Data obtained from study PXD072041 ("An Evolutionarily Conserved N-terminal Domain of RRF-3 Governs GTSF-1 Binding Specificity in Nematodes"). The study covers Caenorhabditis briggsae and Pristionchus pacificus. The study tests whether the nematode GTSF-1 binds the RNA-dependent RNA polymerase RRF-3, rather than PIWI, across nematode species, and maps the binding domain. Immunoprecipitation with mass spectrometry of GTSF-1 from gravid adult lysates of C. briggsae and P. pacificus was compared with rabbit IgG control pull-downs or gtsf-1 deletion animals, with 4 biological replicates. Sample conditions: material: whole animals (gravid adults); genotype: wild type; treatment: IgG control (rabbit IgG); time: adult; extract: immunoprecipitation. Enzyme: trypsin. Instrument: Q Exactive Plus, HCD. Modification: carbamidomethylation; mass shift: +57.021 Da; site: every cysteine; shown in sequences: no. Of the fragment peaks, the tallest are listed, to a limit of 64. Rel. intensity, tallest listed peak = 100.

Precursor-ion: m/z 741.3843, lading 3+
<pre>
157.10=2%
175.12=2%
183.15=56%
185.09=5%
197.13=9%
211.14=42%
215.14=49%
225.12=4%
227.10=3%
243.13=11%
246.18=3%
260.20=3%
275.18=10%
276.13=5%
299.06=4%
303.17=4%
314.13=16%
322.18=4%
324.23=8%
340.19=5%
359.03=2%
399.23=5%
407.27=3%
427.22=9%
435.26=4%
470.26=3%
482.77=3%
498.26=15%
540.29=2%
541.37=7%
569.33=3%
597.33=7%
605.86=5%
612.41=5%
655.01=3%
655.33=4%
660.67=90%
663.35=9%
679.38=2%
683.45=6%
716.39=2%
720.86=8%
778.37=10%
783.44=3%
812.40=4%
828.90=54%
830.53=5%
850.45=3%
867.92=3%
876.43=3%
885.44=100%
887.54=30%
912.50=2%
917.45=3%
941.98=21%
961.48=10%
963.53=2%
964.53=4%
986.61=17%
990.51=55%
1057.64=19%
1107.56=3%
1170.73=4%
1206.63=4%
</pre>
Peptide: EIPIITDDFVDREFGTGAVK
How sure: 0.99
Modifications: none | Theoretical neutral mass: 2221.1267 Da | Share of listed intensity explained: 68% | Backbone bonds with an ion: 10 of 19 | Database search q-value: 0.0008 | Species: Pristionchus pacificus | Neutral mass: 2221.131 Da
Marked peaks: 183.15: int. IP-CO, 211.14: int. IP, 215.14: a2, 225.12: b2-H2O, 243.13: b2, 246.18: y2, 322.18: b3-H2O, 324.23: int. IPI, 340.19: b3, 435.26: b4-H2O, 482.77: y9^2, 655.33: int. PIITDD, 660.67: y18^3, 663.35: y12^2, 679.38: y7, 720.86: y13^2, 778.37: y14^2, 828.90: y15^2, 876.43: y16-H2O^2, 885.44: y16^2, 941.98: y17^2, 964.53: y9, 990.51: y18^2